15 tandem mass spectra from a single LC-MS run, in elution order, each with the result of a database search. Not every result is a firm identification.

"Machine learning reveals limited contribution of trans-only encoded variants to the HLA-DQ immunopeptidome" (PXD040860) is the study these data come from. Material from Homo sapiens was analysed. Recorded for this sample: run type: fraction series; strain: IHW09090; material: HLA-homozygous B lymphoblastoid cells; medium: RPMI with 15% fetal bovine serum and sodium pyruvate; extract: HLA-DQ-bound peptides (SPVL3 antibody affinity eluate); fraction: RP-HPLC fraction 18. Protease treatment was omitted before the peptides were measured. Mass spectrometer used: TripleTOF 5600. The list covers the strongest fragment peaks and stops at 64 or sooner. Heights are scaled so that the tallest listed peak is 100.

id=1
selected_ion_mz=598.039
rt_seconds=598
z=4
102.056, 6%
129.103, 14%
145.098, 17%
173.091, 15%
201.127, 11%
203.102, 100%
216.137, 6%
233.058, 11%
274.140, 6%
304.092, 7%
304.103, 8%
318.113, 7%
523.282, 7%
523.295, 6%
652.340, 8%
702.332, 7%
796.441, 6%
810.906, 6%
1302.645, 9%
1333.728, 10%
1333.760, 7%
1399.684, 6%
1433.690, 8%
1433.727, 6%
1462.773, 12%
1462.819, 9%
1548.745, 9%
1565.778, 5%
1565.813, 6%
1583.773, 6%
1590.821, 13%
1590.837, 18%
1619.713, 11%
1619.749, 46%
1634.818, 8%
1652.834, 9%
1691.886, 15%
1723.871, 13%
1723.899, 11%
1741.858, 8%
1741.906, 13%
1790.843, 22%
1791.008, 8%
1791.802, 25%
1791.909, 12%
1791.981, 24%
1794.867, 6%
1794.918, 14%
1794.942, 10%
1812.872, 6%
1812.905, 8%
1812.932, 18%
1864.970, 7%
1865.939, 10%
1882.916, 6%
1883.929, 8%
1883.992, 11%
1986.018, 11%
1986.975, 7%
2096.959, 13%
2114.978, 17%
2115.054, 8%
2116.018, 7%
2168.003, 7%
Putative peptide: EPSKVEEKKAEEAGASAAACEAPS, 90%
Modifications: none
Ion assignments:
  102.056 a1
  203.102 y2
  274.140 y3
  523.282 b5-H2O
  652.340 b6-H2O
  1565.778 b15-H2O
  1583.773 b15
  1652.834 b16-H2O
  1723.871 b17-H2O
  1741.858 b17
  1794.867 b18-H2O
  1812.905 b18
  1865.939 b19-H2O
  1883.929 b19
  1986.975 b20
  2116.018 b21

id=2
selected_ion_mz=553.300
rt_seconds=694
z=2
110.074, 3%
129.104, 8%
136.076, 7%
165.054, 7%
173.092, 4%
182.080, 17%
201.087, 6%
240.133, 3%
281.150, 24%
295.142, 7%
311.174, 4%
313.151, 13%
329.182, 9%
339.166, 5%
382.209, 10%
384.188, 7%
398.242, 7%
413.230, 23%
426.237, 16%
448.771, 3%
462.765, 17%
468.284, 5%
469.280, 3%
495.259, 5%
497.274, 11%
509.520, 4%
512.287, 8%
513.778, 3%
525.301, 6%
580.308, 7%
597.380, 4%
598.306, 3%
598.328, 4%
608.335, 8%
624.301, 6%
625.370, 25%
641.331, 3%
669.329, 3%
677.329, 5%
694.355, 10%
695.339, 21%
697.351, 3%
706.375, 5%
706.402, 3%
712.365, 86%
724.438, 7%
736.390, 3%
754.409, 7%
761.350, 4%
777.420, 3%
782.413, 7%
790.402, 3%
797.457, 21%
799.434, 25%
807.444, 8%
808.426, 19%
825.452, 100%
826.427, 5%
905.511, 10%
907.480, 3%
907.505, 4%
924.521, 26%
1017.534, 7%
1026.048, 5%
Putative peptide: AEKAPTNIVY, 90%
Modifications: none
Ion assignments:
  136.076 imm(Y)
  173.092 a2
  182.080 y1
  201.087 b2
  240.133 b5-H2O++
  281.150 y2
  295.142 int. PTN-H2O
  311.174 b3-H2O
  313.151 int. PTN
  329.182 b3
  382.209 b4-H2O
  384.188 int. APTN
  398.242 int. KAPT
  413.230 b8++
  426.237 int. EKAP
  462.765 b9++
  469.280 a5
  497.274 b5
  580.308 b6-H2O
  598.328 b6
  694.355 b7-H2O
  695.339 b7-NH3
  706.375 y6
  712.365 b7
  777.420 y7
  797.457 a8
  807.444 b8-H2O
  808.426 b8-NH3
  825.452 b8
  905.511 y8
  907.480 b9-NH3
  924.521 b9
  1017.534 y9-NH3

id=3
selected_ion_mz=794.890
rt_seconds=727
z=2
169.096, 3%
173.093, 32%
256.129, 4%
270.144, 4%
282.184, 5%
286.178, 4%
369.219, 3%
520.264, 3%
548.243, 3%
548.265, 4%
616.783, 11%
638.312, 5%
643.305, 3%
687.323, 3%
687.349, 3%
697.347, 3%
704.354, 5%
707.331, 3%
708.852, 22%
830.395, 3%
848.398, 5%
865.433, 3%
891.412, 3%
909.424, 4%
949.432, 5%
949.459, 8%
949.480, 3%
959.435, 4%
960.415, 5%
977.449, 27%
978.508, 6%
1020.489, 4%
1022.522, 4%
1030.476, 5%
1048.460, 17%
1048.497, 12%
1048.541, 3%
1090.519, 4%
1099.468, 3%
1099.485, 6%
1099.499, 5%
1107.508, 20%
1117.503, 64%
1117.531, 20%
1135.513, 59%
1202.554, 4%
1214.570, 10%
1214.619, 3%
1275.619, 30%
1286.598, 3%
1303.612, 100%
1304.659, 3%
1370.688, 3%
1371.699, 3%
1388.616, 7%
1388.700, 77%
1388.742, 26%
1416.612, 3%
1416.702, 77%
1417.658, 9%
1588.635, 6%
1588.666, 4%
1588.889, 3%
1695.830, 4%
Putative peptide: (-17.03)-QGLEHRGSEASPALPG, 99%
Modifications: cyclisation to pyroglutamate on the N-terminus
Ion assignments:
  173.093 y2
  256.129 int. ASP
  282.184 int. PAL
  286.178 y3
  548.243 b5
  616.783 b12++
  643.305 b13-H2O++
  687.323 b6-NH3
  704.354 b6
  708.852 b14++
  830.395 b8-H2O
  848.398 b8
  949.459 a9
  959.435 b9-H2O
  960.415 b9-NH3
  977.449 b9
  1020.489 a10
  1030.476 b10-H2O
  1048.497 b10
  1117.503 b11-H2O
  1135.513 b11
  1214.570 b12-H2O
  1275.619 a13
  1286.598 b13-NH3
  1303.612 b13
  1388.700 a14
  1416.702 b14

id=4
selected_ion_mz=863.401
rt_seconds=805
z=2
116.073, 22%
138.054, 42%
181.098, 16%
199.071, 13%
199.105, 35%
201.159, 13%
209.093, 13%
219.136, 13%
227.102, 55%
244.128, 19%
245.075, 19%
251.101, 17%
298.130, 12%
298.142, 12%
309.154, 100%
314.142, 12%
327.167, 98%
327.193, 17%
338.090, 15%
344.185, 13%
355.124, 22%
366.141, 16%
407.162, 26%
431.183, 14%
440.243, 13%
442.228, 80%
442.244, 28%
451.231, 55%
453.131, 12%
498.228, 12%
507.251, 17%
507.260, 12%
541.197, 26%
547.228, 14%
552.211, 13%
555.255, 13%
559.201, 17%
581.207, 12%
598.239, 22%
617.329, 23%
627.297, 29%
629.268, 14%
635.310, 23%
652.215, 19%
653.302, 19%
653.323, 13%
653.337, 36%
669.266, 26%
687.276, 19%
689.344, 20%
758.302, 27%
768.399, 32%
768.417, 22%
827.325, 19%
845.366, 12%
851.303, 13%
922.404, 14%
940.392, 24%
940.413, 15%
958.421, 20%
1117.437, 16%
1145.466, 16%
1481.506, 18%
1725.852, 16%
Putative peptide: ENEDAGAASLPTQPTQP, 90%
Modifications: none
Ion assignments:
  116.073 y1
  227.102 y2-NH3
  244.128 y2
  327.167 y3-H2O
  355.124 b3-H2O
  442.228 y4
  541.197 b5-H2O
  559.201 b5
  653.323 y6-H2O
  758.302 b8
  768.399 y7
  827.325 b9-H2O
  940.392 b10-H2O
  958.421 b10

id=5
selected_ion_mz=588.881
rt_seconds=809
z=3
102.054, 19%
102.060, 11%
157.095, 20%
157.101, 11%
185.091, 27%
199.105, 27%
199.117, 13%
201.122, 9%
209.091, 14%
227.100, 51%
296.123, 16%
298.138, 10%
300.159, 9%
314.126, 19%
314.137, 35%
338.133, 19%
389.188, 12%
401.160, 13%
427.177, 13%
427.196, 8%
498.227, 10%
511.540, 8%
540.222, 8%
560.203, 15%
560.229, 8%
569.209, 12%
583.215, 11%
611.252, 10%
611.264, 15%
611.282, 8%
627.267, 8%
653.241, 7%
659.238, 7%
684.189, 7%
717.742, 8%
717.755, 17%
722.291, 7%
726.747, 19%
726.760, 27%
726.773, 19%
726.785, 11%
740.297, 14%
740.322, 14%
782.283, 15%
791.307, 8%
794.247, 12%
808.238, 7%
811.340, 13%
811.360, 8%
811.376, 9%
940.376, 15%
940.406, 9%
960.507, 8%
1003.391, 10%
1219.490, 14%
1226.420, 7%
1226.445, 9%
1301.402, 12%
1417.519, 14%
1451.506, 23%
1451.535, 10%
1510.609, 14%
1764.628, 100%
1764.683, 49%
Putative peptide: no reliable match

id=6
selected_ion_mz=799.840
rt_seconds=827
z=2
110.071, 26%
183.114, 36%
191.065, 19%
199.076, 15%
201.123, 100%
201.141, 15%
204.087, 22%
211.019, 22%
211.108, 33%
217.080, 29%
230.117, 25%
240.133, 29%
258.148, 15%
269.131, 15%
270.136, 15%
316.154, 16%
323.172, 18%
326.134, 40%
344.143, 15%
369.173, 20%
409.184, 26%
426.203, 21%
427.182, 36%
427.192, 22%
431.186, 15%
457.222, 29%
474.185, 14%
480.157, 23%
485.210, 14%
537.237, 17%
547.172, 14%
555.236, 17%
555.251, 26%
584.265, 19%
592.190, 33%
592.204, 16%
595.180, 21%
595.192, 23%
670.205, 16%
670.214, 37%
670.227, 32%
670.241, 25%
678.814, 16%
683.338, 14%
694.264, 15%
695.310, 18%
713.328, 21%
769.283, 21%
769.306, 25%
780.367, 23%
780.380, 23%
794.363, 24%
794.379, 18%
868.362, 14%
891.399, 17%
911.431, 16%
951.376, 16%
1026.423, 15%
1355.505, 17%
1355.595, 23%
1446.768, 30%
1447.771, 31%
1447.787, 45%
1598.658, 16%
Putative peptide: (-17.03)-QSYDDVQGPAAAAHDA, 45%
Ion assignments:
  110.071 imm(H)
  537.237 y6-H2O
  555.251 y6
  592.190 b5
  780.367 y9
  891.399 y10-NH3
  1026.423 b10-H2O

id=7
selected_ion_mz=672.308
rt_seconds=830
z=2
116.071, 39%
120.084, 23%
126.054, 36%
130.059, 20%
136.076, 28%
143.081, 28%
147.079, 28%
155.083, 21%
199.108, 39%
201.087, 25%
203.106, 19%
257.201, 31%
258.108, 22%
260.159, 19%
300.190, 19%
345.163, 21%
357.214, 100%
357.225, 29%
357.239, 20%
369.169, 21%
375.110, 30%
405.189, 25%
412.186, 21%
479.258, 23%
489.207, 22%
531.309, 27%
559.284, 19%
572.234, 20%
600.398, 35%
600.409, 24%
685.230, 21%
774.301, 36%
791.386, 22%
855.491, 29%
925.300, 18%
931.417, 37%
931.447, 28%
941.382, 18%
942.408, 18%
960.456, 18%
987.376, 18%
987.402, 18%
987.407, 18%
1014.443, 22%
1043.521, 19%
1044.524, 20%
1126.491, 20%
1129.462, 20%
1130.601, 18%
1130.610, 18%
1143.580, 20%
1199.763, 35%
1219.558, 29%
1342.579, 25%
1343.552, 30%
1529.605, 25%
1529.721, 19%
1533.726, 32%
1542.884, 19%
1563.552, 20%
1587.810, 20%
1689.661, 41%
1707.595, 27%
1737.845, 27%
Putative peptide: no peptide assigned

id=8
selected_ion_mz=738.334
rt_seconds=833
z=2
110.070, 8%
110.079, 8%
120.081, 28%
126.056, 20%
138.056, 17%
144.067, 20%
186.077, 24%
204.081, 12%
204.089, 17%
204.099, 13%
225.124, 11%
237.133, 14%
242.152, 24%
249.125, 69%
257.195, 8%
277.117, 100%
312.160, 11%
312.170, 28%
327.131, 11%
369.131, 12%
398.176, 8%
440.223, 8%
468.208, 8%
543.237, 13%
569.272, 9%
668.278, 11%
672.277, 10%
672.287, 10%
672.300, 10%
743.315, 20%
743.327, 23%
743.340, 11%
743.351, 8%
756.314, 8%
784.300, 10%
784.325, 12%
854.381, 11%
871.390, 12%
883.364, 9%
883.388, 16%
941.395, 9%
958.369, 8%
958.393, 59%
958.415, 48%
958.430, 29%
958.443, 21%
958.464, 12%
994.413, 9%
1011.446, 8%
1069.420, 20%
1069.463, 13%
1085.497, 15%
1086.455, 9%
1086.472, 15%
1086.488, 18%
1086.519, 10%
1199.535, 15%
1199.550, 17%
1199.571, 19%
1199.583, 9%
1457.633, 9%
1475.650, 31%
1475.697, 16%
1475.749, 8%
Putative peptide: unidentified

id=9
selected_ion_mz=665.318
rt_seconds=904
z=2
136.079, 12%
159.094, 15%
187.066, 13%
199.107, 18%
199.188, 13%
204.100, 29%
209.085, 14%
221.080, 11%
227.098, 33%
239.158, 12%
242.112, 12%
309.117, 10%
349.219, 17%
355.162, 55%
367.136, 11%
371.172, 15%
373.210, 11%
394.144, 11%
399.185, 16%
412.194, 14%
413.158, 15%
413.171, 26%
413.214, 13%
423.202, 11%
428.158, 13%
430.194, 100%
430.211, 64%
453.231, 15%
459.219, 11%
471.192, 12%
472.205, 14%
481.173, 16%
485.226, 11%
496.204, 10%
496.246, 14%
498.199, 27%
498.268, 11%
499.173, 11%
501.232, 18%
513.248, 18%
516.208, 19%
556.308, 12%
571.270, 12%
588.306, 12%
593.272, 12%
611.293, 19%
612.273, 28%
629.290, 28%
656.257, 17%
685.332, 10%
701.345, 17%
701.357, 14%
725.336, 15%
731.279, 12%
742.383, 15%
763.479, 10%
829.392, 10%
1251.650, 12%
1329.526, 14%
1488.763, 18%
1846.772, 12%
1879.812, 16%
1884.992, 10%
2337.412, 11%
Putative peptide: SDNGAALISAPEQG, 90%
Modifications: none
Ion assignments:
  204.100 y2
  355.162 int. PEQ
  413.171 y4-NH3
  430.194 y4
  498.199 b6-H2O
  499.173 b6-NH3
  501.232 y5
  516.208 b6
  612.273 b7-NH3
  629.290 b7
  701.345 y7
  725.336 b8-NH3
  742.383 b8
  829.392 b9

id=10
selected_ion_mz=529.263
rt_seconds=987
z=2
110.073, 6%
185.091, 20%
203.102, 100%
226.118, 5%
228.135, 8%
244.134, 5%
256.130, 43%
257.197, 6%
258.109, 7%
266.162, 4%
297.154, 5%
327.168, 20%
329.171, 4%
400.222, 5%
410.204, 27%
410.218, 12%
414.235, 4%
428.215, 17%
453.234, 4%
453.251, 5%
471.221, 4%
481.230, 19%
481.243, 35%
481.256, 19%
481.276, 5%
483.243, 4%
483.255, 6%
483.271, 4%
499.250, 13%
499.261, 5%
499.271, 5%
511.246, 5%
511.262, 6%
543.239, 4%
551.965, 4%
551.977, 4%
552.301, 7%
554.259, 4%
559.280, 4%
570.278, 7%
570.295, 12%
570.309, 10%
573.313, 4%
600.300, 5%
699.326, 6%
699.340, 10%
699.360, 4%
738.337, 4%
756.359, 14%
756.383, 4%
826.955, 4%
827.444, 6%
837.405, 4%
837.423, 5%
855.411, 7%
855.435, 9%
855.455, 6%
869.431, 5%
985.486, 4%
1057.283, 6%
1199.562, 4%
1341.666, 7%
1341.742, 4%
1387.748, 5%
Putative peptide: (+42.01)-AAAATAAEGVPS, 99%
Modifications: acetylation on the N-terminus
Ion assignments:
  185.091 b2
  203.102 y2
  228.135 a3
  256.130 b3
  258.109 int. AEG
  327.168 b4
  400.222 a5
  410.204 b5-H2O
  428.215 b5
  481.243 b6-H2O
  499.250 b6
  559.280 y6
  570.295 b7
  699.326 b8
  738.337 b9-H2O
  756.359 b9
  837.405 b10-H2O
  855.411 b10

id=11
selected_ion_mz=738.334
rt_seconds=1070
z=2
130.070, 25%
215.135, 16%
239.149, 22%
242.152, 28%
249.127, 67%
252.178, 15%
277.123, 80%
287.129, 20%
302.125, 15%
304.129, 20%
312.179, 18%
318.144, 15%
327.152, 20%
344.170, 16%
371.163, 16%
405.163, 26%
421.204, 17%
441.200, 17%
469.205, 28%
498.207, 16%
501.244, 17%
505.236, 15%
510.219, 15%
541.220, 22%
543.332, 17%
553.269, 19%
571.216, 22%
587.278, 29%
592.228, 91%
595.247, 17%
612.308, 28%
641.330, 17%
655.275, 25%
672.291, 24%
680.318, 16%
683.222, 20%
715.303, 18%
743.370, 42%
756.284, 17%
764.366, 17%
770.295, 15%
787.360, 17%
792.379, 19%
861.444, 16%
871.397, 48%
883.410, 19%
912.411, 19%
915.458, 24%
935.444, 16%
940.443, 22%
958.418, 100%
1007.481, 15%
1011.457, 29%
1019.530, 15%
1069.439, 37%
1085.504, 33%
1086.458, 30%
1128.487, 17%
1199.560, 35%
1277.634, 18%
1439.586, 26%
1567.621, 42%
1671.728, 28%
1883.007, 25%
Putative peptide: not identified

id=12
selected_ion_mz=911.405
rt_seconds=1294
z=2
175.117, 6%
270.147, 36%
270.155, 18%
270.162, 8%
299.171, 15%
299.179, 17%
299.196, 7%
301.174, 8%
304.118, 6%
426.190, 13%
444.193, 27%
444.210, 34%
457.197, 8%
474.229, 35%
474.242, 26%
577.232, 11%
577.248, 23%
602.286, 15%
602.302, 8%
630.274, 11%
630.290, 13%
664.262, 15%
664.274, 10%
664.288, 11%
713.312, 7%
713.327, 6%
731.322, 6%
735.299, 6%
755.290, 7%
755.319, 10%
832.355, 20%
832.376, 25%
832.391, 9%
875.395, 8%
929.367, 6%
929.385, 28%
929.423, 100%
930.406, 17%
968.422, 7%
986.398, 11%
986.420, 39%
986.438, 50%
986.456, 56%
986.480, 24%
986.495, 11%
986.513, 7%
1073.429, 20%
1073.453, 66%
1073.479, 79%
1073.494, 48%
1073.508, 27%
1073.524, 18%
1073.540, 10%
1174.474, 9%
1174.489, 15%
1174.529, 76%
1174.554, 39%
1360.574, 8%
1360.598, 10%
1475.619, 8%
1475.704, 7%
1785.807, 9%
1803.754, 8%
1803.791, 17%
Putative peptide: unknown

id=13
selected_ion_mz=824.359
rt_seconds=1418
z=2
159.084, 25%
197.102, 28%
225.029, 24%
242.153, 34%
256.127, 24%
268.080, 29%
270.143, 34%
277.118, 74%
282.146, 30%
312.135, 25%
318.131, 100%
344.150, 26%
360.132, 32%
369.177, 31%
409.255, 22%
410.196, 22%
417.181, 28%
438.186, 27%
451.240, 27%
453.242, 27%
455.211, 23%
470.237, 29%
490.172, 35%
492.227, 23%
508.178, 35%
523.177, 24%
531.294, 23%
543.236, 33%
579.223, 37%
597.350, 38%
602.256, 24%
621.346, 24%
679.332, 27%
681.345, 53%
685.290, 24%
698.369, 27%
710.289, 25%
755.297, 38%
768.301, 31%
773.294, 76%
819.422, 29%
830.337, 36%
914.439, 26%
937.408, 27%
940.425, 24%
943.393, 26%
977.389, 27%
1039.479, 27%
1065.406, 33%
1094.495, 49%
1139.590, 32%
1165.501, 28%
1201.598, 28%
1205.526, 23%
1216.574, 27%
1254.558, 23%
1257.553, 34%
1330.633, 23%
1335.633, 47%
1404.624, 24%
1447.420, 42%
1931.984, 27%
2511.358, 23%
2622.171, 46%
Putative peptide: no confident match

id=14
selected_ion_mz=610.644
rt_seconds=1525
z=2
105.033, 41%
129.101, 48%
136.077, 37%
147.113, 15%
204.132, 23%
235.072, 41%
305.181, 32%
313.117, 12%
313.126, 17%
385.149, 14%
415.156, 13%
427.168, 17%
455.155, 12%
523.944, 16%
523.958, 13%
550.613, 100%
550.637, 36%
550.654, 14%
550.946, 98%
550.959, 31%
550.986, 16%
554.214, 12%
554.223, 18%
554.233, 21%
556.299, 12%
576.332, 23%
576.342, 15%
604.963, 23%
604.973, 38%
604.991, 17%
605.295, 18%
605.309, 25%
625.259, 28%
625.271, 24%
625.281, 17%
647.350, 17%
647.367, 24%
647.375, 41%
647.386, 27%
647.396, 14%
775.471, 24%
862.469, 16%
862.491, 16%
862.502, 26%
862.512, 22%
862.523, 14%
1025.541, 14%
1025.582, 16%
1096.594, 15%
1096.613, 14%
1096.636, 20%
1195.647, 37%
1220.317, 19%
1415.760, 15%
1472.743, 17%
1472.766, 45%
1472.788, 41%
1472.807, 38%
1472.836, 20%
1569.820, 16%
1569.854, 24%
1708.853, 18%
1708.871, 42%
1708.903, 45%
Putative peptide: unknown

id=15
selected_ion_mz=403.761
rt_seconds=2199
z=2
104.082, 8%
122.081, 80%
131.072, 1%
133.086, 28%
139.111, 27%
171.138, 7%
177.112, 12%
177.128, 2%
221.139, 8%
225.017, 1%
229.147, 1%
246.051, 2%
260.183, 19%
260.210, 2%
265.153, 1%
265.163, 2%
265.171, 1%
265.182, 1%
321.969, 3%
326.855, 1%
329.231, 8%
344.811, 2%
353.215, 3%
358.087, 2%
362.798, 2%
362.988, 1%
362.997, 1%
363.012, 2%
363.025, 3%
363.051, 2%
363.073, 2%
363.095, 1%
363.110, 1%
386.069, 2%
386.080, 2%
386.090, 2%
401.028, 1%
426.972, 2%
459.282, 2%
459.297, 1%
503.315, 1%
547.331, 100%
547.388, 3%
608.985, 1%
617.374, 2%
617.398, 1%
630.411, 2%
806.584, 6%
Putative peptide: no reliable match